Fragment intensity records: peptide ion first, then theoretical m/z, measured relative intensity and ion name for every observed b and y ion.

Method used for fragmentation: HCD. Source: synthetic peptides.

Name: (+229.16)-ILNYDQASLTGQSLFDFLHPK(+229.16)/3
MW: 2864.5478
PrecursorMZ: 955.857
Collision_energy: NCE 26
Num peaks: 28
305.6974 166 y3++
343.2543 73 b1
376.2757 146 y1
435.7736 94 y5++
456.3383 52 b2
473.3285 999 y2
493.2870 62 y6++
566.8213 42 y7++
570.3813 52 b3
610.3874 312 y3
623.3633 42 y8++
666.8793 62 y9++
723.4715 94 y4
759.4193 83 y11++
809.9432 73 y12++
848.4716 125 b5
870.5399 73 y5
976.5301 73 b6
985.5668 114 y6
1047.5673 104 b7
1132.6353 114 y7
1134.5992 94 b8
1197.1206 250 b19++
1245.7194 52 y8
1247.6833 156 b9
1262.1577 42 y20++
1332.7513 52 y9
1348.7310 94 b10

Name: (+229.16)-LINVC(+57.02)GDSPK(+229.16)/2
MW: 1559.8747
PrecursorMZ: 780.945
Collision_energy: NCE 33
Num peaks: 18
343.2543 809 b1
376.2757 330 y1
446.7234 10 y6++
456.3383 470 b2
473.3285 529 y2
560.3605 999 y3
570.3813 400 b3
669.4497 230 b4
675.3875 40 y4
732.4089 160 y5
829.4803 80 b5
886.5018 20 b6
892.4396 240 y6
991.5080 80 y7
1001.5287 440 b7
1088.5608 120 b8
1105.5509 170 y8
1218.6350 110 y9

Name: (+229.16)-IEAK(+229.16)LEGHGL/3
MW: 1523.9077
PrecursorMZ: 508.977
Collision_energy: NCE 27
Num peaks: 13
132.1019 10 y1
189.1234 130 y2
326.1823 100 y3
383.2037 110 y4
450.7996 140 b4++
472.2969 30 b2
507.3416 110 b5++
527.3163 30 y8++
571.8629 519 b6++
600.3737 999 b7++
625.3304 20 y6
668.9031 310 b8++
697.4138 30 b9++

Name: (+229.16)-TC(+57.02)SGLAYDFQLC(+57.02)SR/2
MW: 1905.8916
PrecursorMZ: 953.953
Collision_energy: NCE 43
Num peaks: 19
175.1190 559 y1
262.1510 240 y2
331.2179 470 b1
422.1816 230 y3
491.2485 330 b2
535.2657 200 y4
578.2806 290 b3
635.3020 879 b4
663.3243 110 y5
748.3861 759 b5
810.3927 999 y6
819.4232 629 b6
925.4196 90 y7
982.4865 100 b7
1097.5134 480 b8
1159.5200 70 y9
1244.5819 50 b9
1329.6256 40 y11
1416.6576 30 y12

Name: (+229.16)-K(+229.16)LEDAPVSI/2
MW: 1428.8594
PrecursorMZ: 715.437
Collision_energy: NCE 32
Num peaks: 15
132.1019 20 y1
219.1339 130 y2
415.2551 130 y4
472.7945 999 b4++
486.2922 40 y5
508.3130 529 b5++
556.8394 599 b6++
587.4281 40 b1
606.3737 779 b7++
649.8896 330 b8++
700.5121 10 b2
829.5547 20 b3
944.5817 120 b4
1015.6188 120 b5
1211.7400 20 b7

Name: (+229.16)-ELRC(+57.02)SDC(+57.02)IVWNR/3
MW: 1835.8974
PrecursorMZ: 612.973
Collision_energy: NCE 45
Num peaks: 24
175.1190 919 y1
289.1619 130 y2
314.7026 110 b3++
359.2128 450 b1
394.7180 30 b4++
438.2340 50 b5++
472.2969 250 b2
475.2412 290 y3
495.7474 999 b6++
574.3096 330 y4
575.7628 350 b7++
628.3979 40 b3
632.3048 170 b8++
681.8390 30 b9++
687.3937 120 y5
739.8532 30 y11++
847.4243 270 y6
875.4606 30 b5
962.4512 60 y7
990.4876 170 b6
1049.4833 80 y8
1150.5182 40 b7
1209.5139 80 y9
1263.6023 20 b8

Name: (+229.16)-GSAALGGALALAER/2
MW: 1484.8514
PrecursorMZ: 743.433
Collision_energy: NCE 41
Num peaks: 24
175.1190 787 y1
287.1917 157 b1
304.1616 63 y2
374.2237 252 b2
375.1987 71 y3
429.2456 8 y9++
445.2608 338 b3
516.2979 503 b4
559.3198 87 y5
629.3820 220 b5
672.4039 47 y6
686.4034 102 b6
743.4249 999 b7
800.4625 55 y8
814.4620 732 b8
857.4839 197 y9
927.5461 228 b9
970.5680 142 y10
998.5832 197 b10
1041.6051 94 y11
1111.6672 39 b11
1112.6422 87 y12
1182.7043 24 b12
1199.6743 63 y13

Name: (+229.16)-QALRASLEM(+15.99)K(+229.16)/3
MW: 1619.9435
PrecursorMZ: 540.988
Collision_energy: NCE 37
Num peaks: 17
349.7292 749 b4++
358.2288 549 b1
376.2757 949 y1
385.2477 100 b5++
428.7637 250 b6++
429.2659 849 b2
485.3058 250 b7++
523.3112 350 y2
540.3077 100 y7++
542.3500 599 b3
549.8271 999 b8++
623.3448 50 b9++
652.3537 250 y3
765.4378 50 y4
923.5070 50 y6
969.6043 50 b7
1098.6469 100 b8

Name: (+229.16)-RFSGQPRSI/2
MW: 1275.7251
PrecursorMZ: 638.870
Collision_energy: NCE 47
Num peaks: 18
132.1019 228 y1
219.1339 304 y2
339.2003 152 b4++
375.2350 109 y3
386.2713 445 b1
403.2296 489 b5++
446.2378 54 y8++
451.7559 109 b6++
472.2878 358 y4
529.8065 217 b7++
573.3225 130 b8++
620.3718 130 b3
657.3679 119 y6
677.3932 999 b4
744.3999 282 y7
805.4518 619 b5
891.4683 304 y8
902.5046 282 b6

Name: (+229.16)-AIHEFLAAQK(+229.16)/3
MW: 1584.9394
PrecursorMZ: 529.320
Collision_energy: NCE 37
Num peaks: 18
252.6708 10 y2++
276.1788 420 b3++
301.2073 50 b1
340.7001 999 b4++
376.2757 220 y1
414.2343 529 b5++
414.2914 240 b2
470.7763 110 b6++
504.3343 220 y2
506.2949 50 b7++
551.3503 210 b3
575.3714 340 y3
646.4086 390 y4
680.3929 170 b4
759.4926 110 y5
827.4613 60 b5
906.5610 40 y6
940.5453 10 b6

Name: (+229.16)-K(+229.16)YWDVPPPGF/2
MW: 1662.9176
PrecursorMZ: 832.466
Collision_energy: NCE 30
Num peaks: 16
223.1077 10 y2
320.1605 210 y3
417.2133 749 y4
514.2660 999 y5
575.8367 509 b5++
587.4281 60 b1
613.3344 20 y6
624.3631 779 b6++
672.8895 160 b7++
721.4158 10 b8++
749.9266 30 b9++
750.4915 30 b2
936.5707 30 b3
1051.5977 709 b4
1150.6661 539 b5
1247.7189 80 b6